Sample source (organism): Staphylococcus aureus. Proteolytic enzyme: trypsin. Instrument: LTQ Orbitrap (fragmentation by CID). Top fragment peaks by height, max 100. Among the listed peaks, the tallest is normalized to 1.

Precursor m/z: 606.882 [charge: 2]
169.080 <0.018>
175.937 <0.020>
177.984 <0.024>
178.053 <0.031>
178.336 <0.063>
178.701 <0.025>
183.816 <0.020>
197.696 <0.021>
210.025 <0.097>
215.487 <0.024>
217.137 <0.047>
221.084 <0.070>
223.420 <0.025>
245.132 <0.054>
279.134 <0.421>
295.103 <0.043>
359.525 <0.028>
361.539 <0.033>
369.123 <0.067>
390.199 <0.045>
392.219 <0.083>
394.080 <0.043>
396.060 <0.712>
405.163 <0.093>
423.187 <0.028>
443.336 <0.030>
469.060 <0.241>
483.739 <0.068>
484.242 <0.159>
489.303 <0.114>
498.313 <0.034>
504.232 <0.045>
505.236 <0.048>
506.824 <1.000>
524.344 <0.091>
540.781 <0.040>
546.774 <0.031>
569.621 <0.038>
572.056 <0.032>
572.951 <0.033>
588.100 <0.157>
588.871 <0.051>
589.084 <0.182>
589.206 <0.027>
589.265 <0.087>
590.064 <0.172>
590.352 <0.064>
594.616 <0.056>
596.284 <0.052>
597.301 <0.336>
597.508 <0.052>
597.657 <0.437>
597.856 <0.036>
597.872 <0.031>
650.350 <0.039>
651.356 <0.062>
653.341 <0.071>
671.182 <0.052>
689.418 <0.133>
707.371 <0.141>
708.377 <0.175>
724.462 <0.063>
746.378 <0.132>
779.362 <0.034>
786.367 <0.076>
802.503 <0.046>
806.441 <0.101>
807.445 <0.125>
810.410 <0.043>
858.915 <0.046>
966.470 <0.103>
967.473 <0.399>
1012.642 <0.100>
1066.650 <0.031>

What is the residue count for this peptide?
Length: 11 residues.

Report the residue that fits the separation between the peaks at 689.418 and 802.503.
The residue matching the gap of 113.085 is leucine or isoleucine (L/I), residue mass 113.084.

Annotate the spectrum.
m/z 489.303: y4
m/z 590.352: y5
m/z 689.418: y6
m/z 802.503: y7
m/z 1012.642: y9
m/z 506.824: y9^2+
m/z 524.344: b5
m/z 724.462: b7
m/z 1066.650: b10
m/z 498.313: y9-17^2+
m/z 597.872: p-18^2+

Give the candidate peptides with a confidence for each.
* SLPLIVTTIQK (firm)

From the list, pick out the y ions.
y4, y5, y6, y7 and y9.

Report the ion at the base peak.
m/z 506.824 represents y9^2+, namely the last 9 residues (PLIVTTIQK), charge 2+.

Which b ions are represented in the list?
b5, b7 and b10.

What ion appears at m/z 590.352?
The signal at m/z 590.352 corresponds to y5, namely the last 5 residues (TTIQK), charge 1+.